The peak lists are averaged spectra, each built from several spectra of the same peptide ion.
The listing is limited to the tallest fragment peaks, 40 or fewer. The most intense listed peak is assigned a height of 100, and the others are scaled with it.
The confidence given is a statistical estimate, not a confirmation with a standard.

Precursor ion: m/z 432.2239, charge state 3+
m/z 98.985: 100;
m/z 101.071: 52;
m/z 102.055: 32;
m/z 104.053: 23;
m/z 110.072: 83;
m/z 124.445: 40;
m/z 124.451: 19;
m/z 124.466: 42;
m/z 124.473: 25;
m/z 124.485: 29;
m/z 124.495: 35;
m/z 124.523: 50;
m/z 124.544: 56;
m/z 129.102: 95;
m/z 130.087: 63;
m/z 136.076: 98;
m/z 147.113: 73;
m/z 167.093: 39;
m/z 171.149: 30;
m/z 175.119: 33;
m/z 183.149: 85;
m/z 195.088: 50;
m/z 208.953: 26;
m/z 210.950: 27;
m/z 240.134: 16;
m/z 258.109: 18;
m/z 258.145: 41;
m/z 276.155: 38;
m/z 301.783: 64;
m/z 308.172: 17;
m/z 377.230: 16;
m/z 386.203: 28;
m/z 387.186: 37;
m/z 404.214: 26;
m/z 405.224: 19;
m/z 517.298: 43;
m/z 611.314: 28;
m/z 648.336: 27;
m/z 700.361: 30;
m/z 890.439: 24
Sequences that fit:
#1 PIGHNQMIQEK, probability 99%
Share of listed intensity explained: 49% | Protein match: Probable acyl-CoA dehydrogenase YdiO (ydiO, P0A9U8) | Residues: 273-283 | Stretches of unproven order: P1-H4, N5-Q6
What each peak is: 101.071 = immonium Q; 102.055 = immonium E; 104.053 = immonium M; 110.072 = immonium H; 129.102 = y1-H2O; 130.087 = y1-NH3; 147.113 = y1; 183.149 = a2; 258.145 = y2-H2O; 276.155 = y2; 308.172 = internal IGH; 377.230 = a4; 386.203 = y3-H2O; 387.186 = y3-NH3; 404.214 = y3; 405.224 = b4; 517.298 = y4; 648.336 = y5; 890.439 = y7

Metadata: Organism(s): Escherichia coli. Precursors were fragmented using HCD.